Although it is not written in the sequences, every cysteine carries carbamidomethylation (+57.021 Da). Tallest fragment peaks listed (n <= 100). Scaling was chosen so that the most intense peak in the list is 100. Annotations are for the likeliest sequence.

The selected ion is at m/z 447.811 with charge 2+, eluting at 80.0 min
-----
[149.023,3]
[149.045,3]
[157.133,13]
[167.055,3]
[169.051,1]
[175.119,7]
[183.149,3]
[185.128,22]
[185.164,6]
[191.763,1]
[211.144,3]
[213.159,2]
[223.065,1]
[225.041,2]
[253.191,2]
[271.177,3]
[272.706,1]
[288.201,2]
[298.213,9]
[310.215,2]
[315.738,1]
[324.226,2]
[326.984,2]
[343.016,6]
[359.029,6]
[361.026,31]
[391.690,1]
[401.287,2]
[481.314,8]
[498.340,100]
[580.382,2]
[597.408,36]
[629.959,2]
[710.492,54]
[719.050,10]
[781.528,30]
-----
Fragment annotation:
175.12,y1 +R
288.20,y2 +L
401.29,y3 +I
498.34,y4 +P
597.41,y5 +V
710.49,y6 +I
781.53,y7 +A
185.13,b2 +LA
298.21,b3 +I
271.18,y2-NH3
481.31,y4-NH3
580.38,y5-NH3
157.13,a2
183.15,internal-PI-CO
185.16,internal-IV-CO
211.14,internal-PI
213.16,internal-IV
310.22,internal-IVP
324.23,internal-PIL
Candidate: LAIVPILR
Match probability: 99%
Mods: none; Molecular formula: C43H79N11O9; Calculated mass: 893.6062 Da; Share of listed intensity explained: 80%; Cleavages seen: 7 of 7; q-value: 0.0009; Protein: Uracil phosphoribosyltransferase (upp, P67395); Species: Staphylococcus aureus; Precursor neutral mass: 893.607 Da; Order taken from the database: none

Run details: The sample was obtained from Staphylococcus aureus. The study asks how Staphylococcus aureus maintains population fitness in stationary phase after growth with excess glucose, proposing that acetate-induced protein damage triggers ClpXP-dependent cell death by degrading antioxidant capacity. Proteomes of a clpP mutant and wild type were compared in stationary phase, with three biological replicates per group. Proteolysis: trypsin. Spectrometer: Orbitrap Fusion Lumos.